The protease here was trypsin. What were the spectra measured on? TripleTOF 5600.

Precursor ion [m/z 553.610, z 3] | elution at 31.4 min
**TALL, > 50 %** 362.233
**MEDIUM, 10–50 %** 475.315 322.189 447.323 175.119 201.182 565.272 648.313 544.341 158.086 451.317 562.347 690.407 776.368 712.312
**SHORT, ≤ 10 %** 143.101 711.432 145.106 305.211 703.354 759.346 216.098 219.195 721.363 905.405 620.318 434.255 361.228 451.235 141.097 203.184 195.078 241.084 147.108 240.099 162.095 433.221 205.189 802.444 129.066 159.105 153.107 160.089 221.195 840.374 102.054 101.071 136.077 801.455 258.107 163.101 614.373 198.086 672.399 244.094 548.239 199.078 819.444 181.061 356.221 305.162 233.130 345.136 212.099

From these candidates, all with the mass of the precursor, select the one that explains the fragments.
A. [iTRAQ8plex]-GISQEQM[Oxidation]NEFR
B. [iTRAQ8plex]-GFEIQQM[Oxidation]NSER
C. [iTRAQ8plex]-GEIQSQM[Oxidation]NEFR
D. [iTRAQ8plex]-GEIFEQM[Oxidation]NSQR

A
Matched b and y ion counts: 11 for A, 2 for B, 8 for C and 2 for D.

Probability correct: 99%
Fragment ions: 101.071 immonium Q, 102.054 immonium E, 175.119 y1, 198.086 int SQ-H2O, 216.098 int SQ, 240.099 int QE-H2O, 244.094 int NE, 258.107 int QE, 305.162 y2-NH3, 305.211 whole tag, 322.189 y2, 362.233 b1, 433.221 y3-H2O, 447.323 a2, 451.235 y3, 475.315 b2, 544.341 b3-H2O, 548.239 y4-NH3, 562.347 b3, 565.272 y4, 648.313 y5-CH4SO, 672.399 b4-H2O, 690.407 b4, 712.312 y5, 776.368 y6-CH4SO, 801.455 b5-H2O, 819.444 b5, 840.374 y6, 905.405 y7-CH4SO